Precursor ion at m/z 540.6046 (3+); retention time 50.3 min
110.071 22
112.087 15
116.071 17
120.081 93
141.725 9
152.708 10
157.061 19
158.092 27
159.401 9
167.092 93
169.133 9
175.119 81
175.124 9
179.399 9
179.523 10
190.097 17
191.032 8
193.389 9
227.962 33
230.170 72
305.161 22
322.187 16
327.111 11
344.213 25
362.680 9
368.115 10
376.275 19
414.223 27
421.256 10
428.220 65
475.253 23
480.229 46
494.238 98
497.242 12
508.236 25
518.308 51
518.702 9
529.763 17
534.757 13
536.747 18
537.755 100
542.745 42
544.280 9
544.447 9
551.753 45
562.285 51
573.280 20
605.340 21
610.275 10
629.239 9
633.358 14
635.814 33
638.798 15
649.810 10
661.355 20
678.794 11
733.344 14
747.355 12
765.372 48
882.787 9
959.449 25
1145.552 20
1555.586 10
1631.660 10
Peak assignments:
* 175.119 = y1+ +R
* 322.187 = y2+ +F
* 421.256 = y3+ +V
* 518.308 = y4+ +P
* 605.340 = y5+ +S
* 765.372 = y6+ +C(+57.02)
* 959.449 = y7+ +H(+57.02)
* 480.229 = y7++
* 529.763 = y8++ +V
* 1145.552 = y9+ +S
* 573.280 = y9++
* 638.798 = y10++ +M
* 344.213 = b1+ +(+229.16)-N
* 475.253 = b2+ +M
* 562.285 = b3+ +S
* 661.355 = b4+ +V
* 428.220 = b5++ +H(+57.02)
* 508.236 = b6++ +C(+57.02)
* 551.753 = b7++ +S
* 649.810 = b9++ +PV
* 158.092 = y1-NH3+
* 305.161 = y2-NH3+
* 747.355 = y6-H2O+
* 544.280 = b3-H2O+
* 542.745 = b7-H2O++
* 633.358 = a4+
* 110.071 = immonium H
* 112.087 = immonium R-NH3
* 120.081 = immonium F
* 230.170 = tag ion
Plausible peptides: {"(+229.16)-NMSVH(+57.02)C(+57.02)SPVFR": "high"}
Mods: a TMT 6/10/11-plex tag on the N-terminus, carbamidomethylation on H5 and carbamidomethylation on C6 | Theoretical neutral mass: 1618.7911 Da | Error: +0.5 ppm | Share of listed intensity explained: 58% | Bond coverage: 10 of 10 | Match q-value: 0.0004 | Measured neutral mass: 1618.792 Da | Residues the ladder does not order: none

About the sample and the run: Source organism: Drosophila melanogaster. Proteins were proteolysed with trypsin. Which instrument and fragmentation? Orbitrap Fusion and HCD.